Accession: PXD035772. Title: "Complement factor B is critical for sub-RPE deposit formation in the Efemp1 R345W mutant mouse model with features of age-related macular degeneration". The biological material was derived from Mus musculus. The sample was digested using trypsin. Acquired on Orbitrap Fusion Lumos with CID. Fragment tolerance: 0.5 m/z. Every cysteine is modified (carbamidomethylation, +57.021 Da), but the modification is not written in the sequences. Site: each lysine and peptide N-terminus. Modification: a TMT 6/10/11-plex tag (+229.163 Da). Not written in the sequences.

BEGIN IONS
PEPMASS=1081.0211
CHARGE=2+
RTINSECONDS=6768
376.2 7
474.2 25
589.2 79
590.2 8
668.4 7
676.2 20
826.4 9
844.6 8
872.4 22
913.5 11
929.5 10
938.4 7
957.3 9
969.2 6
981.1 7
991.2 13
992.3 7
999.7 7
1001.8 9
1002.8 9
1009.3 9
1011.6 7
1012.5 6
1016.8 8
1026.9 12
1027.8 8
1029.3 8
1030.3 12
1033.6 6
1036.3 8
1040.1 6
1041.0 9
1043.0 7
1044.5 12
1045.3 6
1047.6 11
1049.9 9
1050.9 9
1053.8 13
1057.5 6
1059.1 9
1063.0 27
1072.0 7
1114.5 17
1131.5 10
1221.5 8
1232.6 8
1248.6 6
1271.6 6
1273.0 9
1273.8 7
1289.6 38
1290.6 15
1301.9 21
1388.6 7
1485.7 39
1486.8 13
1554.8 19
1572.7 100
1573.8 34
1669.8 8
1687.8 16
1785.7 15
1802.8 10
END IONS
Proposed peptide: EDDSPVGTW[Dioxidation]SGTYEK, probability 90%
Modified residues: dioxidation on W9; Molecular formula: C88[13C]8H143N19[15N]2O35; Backbone bonds with an ion: 12 of 14; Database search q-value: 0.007; From protein: Placenta-expressed transcript 1 protein (Plet1, Q8VEN2); Position in protein: 80-94; Precursor neutral mass: 2160.028 Da; Stretches of unproven order: G11-T12, Y13-E14
Assigned peaks: 1572.7 (y12) | 589.2 (b3) | 1485.7 (y11) | 1289.6 (y9) | 1573.8 (y12 isotope) | 474.2 (b2) | 872.4 (b6) | 676.2 (b4) | 1554.8 (y12-H2O) | 1114.5 (y7-NH3) | 1687.8 (y13) | 1290.6 (y9 isotope) | 1785.7 (b14) | 1486.8 (y11 isotope) | 1030.3 (b8) | 913.5 (y6) | 929.5 (b7) | 1131.5 (y7) | 1802.8 (y14) | 826.4 (y5) | 844.6 (y13²⁺) | 1232.6 (y8) | 1669.8 (y13-H2O) | 590.2 (b3 isotope) | 376.2 (y1) | 1388.6 (y10) | 668.4 (y3) | 1072.0 (p-H2O²⁺) | 1271.6 (y9-H2O) | 1248.6 (b9)